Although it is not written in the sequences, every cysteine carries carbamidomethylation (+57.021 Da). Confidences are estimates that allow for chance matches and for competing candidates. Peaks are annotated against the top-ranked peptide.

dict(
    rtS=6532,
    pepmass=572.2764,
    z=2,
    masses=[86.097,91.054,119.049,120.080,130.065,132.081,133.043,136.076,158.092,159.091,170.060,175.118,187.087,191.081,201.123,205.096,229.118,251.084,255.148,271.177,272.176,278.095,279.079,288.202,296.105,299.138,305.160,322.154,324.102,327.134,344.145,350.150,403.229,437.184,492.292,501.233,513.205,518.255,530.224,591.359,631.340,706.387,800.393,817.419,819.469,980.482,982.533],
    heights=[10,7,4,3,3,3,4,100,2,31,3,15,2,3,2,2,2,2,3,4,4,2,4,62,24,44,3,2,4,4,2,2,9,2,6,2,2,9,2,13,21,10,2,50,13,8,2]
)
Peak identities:
ion	m/z
y1+	175.118
y2+	288.202
y3+	403.229
y4+	518.255
y5+	631.340
y6+	817.419
y7+	980.482
b2+	327.134
y1-NH3+	158.092
y2-NH3+	271.177
y4-NH3+	501.233
y6-NH3+	800.393
a2+	299.138
internal LD-CO	201.123
internal LD	229.118
internal YW-CO	322.154
internal LDD	344.145
internal YW	350.150
internal WLDD	530.224
immonium L/I	86.097
immonium Y	136.076
immonium W	159.091
Candidate peptides:
1. YYWLDDIR	99%
Calculated monoisotopic mass: 1142.5397 Da; Error: -1.2 ppm; Explained intensity: 75%; Bond coverage: 7 of 7; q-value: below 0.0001; Measured neutral mass: 1142.538 Da
Likely interfering peptide: CYLDVGLFR (2+, m/z 571.79): b2+ 324.102, b3+ 437.184, y4+ 492.292, y5+ 591.359, y6+ 706.387, y7+ 819.469, y8+ 982.533

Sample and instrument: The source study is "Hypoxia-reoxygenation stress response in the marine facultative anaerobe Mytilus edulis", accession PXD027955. Origin (species): Mytilus edulis. Conditions of this sample: material: digestive gland mitochondria; extract: phosphoprotein enrichment; treatment: normoxic control. The proteins were cleaved with trypsin. Acquisition was done on Q Exactive.